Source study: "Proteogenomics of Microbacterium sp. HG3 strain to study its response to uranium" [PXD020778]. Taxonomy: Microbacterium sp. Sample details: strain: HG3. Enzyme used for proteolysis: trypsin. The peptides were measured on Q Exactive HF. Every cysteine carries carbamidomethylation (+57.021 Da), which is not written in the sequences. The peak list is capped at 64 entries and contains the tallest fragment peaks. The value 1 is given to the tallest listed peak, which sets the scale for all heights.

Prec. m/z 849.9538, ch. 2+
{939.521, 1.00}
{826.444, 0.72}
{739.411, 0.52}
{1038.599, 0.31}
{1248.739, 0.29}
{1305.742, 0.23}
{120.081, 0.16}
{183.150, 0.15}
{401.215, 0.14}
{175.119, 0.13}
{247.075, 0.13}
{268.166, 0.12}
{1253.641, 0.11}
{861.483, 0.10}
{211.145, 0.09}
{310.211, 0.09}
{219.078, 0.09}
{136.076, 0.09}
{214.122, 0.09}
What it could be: {"DMFGPLVLSPQLPER": "probable, 90%"}
PTMs: none
Theoretical neutral mass: 1697.8811 Da
Mass error: +7.0 ppm
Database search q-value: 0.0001
Measured neutral mass: 1697.893 Da
What each peak is:
mz,ion
939.521,y8
826.444,y7
739.411,y6
1038.599,y9
1248.739,y11
120.081,immonium F
183.150,internal PL-CO
401.215,y3
175.119,y1
247.075,b2
268.166,internal GPL
211.145,internal PL
310.211,internal PLV
219.078,a2